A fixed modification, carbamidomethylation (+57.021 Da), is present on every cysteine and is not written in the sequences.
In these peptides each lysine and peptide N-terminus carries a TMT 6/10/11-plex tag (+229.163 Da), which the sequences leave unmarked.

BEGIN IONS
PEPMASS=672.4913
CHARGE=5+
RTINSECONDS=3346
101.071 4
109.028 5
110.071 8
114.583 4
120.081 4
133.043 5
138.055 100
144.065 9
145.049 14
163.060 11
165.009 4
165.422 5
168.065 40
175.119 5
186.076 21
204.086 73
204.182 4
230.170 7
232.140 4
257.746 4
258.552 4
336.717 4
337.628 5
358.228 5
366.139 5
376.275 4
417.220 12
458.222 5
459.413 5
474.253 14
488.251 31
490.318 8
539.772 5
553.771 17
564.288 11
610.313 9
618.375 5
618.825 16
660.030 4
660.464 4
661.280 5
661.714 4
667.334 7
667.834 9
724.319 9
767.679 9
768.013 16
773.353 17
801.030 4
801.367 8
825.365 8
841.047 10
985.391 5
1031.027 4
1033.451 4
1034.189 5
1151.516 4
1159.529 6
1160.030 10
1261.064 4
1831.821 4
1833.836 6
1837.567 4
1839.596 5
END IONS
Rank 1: RHEEGHMLNCTCFGQGR with an N-glycan of about 1038 Da, composition not settled, taking the precursor as the M+2 isotope peak, good
Explained peaks: y1 175.119, y2 232.140, y4 417.220, y5 564.288, y6 724.319, y7 825.365, y8 985.391, b6 2+ 488.251, b7 2+ 553.771, b8 2+ 610.313, b9 2+ 667.334, HexNAc fragment oxonium 138.055, HexNAc fragment oxonium 144.065, HexNAc-2H2O oxonium 168.065, HexNAc-H2O oxonium 186.076, HexNAc oxonium 204.086, HexHexNAc oxonium 366.139, Y0 3+ 773.353, Y1 3+ 841.047, Y0 2+ 1159.529, Y1 2+ 1261.064, immonium Q 101.071, immonium H 110.071, immonium F 120.081, immonium C(cam) 133.043, cleaved tag 230.170, b9 2+ M+1 667.834, Y0 2+ M+1 1160.030

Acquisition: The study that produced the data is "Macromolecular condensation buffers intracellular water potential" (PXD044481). The sample analysed here came from Mus musculus. Lysis in urea, Lys-C/trypsin digestion, TMT10plex labelling, pooled, basic pH reverse-phase fractionation into 18 fractions, nanoLC-MS/MS on Q Exactive Plus, data-dependent acquisition. Experimental condition: material: primary lung fibroblasts; tmt channels: control, hypoosmotic, hyperosmotic, low temperature, high temperature (duplicates) mixed in one run. Enzyme: trypsin. Fragmentation was carried out by HCD.